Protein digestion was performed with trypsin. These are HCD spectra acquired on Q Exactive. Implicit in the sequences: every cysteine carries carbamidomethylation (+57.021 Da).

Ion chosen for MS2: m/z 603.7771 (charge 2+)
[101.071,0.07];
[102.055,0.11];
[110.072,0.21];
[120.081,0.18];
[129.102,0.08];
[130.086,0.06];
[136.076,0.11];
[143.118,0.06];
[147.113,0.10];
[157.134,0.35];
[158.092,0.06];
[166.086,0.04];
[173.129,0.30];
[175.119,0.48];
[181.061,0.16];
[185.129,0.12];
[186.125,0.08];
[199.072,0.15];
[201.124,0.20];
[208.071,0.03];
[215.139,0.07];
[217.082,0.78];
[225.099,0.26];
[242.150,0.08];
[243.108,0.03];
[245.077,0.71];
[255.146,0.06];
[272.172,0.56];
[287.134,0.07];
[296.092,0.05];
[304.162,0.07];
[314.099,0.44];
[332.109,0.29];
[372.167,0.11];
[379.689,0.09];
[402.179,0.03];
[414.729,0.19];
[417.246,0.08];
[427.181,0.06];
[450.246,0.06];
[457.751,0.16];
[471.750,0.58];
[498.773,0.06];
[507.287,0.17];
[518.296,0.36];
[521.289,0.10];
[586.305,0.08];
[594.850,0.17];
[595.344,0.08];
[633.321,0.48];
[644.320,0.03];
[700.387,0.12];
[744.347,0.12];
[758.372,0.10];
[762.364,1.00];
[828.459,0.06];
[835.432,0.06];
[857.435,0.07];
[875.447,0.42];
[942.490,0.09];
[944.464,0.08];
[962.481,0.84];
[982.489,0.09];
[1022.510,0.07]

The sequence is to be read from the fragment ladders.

The precursor m/z of 603.7771 at charge 2+ translates to a neutral mass of 1205.540 Da.

The y ions, taken from the C-terminus, build up from water plus a proton (19.018):
y1 175.119: +156.101 = R
y2 304.162: +129.043 = E
y3 417.246: +113.084 = L/I
y4 518.296: +101.050 = T
y5 633.321: +115.025 = D
y6 762.364: +129.043 = E
y7 875.447: +113.083 = L/I
y8 962.481: +87.034 = S
Interval from the last y ion to the full peptide (MH+): 244.07 = a gap, perhaps D + E

b ladder, starting at 1.007 for a proton, read from the N-terminus:
b2 245.077: +244.070 = a gap, perhaps D + E, or M(+15.99) + P
b3 332.109: +87.032 = S

Sequence with mass gaps: (244.070 Da)SLEDTLER. I and L are not distinguished.

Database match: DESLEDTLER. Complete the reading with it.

Gap 244.070 -> DE (244.070)
Whole peptide: calculated 1205.541 Da, measured 1205.540.

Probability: 0.99
Identified fragments: 102.055 is imm E, 158.092 is y1-NH3, 173.129 is internal SL-CO, 175.119 is y1, 201.124 is internal SL, 215.139 is internal TL, 217.082 is a2, 245.077 is b2, 287.134 is y2-NH3, 304.162 is y2, 314.099 is b3-H2O, 332.109 is b3, 417.246 is y3, 427.181 is b4-H2O, 518.296 is y4, 633.321 is y5, 744.347 is y6-H2O, 762.364 is y6, 857.435 is y7-H2O, 875.447 is y7, 944.464 is y8-H2O, 962.481 is y8